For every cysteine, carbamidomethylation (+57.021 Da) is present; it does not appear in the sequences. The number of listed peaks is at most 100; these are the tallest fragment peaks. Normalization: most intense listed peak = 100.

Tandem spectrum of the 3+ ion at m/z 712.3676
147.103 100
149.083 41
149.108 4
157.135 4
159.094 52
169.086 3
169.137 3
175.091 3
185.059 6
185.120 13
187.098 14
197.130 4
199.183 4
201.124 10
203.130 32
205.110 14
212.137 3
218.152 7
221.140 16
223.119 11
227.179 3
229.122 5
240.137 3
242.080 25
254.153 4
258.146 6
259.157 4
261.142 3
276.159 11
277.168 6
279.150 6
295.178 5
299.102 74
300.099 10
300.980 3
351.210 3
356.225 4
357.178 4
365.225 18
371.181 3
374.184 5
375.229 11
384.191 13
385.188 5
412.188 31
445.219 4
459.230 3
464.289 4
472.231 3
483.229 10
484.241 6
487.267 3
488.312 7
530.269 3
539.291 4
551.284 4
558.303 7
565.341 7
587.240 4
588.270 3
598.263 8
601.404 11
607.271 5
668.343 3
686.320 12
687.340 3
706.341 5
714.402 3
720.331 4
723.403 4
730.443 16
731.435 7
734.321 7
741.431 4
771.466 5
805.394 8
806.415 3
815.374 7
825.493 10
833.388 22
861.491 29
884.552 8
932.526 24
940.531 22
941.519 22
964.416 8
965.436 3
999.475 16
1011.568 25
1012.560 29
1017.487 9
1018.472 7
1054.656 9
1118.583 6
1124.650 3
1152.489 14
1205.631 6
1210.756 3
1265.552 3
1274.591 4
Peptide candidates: {"VPTWSDFPSWAMELLVEK": "secure"}
Modifications: none
Calculated mass: 2134.0445 Da
Matched intensity: 26%
Protein: Zinc finger RNA-binding protein (ZFR, Q96KR1)
Position in protein: 936-953
Neutral mass: 2134.081 Da
Annotated peaks:
imm W: 159.09
a2: 169.14
b2: 197.13
y2-H2O: 258.15
y2: 276.16
y3: 375.23
int PTW: 385.19
int MELL: 487.27
y4: 488.31
y9-NH3++: 551.28
y5: 601.40
b6: 686.32
y6: 730.44
int PTWSDF: 734.32
a7: 805.39
b7-H2O: 815.37
b7: 833.39
y7: 861.49
y8: 932.53
b9-H2O: 999.48
b9: 1017.49
y9: 1118.58
y10: 1205.63
b11: 1274.59

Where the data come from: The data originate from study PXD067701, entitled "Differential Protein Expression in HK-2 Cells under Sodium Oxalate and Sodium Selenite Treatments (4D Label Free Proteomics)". Species of origin: Homo sapiens. Sample conditions: strain: HK-2; material: cells; treatment: sodium oxalate. Proteolysis was carried out with trypsin. Instrument: Q Exactive (fragmentation by HCD).